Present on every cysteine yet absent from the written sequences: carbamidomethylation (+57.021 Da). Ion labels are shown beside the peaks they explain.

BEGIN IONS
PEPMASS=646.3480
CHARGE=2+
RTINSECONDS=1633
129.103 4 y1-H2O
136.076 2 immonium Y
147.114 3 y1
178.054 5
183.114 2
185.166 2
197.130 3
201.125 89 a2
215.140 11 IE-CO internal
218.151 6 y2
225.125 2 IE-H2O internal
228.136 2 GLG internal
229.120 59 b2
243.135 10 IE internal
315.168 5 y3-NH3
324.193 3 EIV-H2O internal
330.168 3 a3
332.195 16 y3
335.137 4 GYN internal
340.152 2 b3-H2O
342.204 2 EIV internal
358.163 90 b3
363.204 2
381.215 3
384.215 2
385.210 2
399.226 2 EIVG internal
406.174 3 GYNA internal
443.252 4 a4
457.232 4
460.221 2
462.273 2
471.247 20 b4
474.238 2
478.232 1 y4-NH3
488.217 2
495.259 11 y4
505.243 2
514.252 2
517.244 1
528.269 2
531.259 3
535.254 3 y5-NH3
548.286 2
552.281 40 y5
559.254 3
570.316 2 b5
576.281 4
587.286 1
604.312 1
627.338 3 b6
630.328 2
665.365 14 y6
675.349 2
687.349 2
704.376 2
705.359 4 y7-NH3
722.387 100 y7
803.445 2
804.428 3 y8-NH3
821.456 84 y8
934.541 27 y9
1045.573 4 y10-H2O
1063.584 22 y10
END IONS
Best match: DIEIVGLGYNAK
ID confidence: 0.99
Mods: none | Molecular formula: C58H94N14O19 | Calculated monoisotopic mass: 1290.6820 Da | Precursor mass error: -0.4 ppm | Matched intensity: 91% | From protein: Large ribosomal subunit protein uL6 (rplF, Q1Q161) | Location: 88-99 | Protein's organism: Kuenenia stuttgartiensis | Precursor neutral mass: 1290.681 Da

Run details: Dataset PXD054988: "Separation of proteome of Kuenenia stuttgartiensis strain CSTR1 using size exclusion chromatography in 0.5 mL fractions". The sample comes from Candidatus Kuenenia stuttgartensis. Recorded for this sample: run type: fraction series; strain: CSTR1; material: cell extract; extract: size exclusion fraction F4 (0.5 mL); fraction: F4. Digest: trypsin. How were the spectra acquired? On Orbitrap Fusion, using HCD.